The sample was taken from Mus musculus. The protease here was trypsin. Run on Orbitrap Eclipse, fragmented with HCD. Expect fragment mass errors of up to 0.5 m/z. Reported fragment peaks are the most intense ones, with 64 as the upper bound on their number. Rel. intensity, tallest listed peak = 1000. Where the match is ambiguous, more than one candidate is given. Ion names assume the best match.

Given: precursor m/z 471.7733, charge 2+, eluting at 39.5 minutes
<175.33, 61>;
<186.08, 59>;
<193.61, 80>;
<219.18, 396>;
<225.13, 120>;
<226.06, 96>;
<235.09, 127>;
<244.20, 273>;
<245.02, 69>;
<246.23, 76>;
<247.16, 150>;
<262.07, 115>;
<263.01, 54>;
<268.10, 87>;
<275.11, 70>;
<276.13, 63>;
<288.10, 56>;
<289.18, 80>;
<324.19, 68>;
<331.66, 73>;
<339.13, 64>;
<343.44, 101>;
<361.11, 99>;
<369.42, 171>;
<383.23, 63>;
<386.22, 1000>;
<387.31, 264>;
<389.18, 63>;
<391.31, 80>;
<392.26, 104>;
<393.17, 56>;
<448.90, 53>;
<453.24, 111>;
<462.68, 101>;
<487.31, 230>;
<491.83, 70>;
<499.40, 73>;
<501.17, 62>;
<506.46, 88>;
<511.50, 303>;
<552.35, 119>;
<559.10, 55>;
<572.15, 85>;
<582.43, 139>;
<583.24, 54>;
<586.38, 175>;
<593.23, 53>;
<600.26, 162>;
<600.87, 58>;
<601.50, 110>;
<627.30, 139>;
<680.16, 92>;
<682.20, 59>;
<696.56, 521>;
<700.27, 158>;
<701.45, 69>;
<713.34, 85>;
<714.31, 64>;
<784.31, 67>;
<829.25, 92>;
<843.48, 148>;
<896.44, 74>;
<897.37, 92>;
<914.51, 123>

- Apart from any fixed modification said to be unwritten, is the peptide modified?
  Nope.

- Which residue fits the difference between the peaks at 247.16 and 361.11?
  A residue mass of 114.04, that of asparagine (N), matches the observed gap of 113.95.

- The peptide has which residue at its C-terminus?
  Lysine, i.e. K.

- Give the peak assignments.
  696.56 -> y7 | 219.18 -> a2 | 511.50 -> y5 | 244.20 -> y2 | 600.26 -> b6 | 247.16 -> b2 | 843.48 -> y8 | 582.43 -> y6 | 343.44 -> y3 | 462.68 -> parent-H2O++ | 361.11 -> b3

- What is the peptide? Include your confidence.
  VFNAPAVPK - confident

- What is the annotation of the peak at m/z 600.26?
  That's b6 at m/z 600.26, in other words the first 6 residues (VFNAPA), charge 1+.

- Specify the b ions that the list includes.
  b2, b3 and b6.

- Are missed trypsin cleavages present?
  There are none.

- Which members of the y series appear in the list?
  y2, y3, y5, y6, y7 and y8.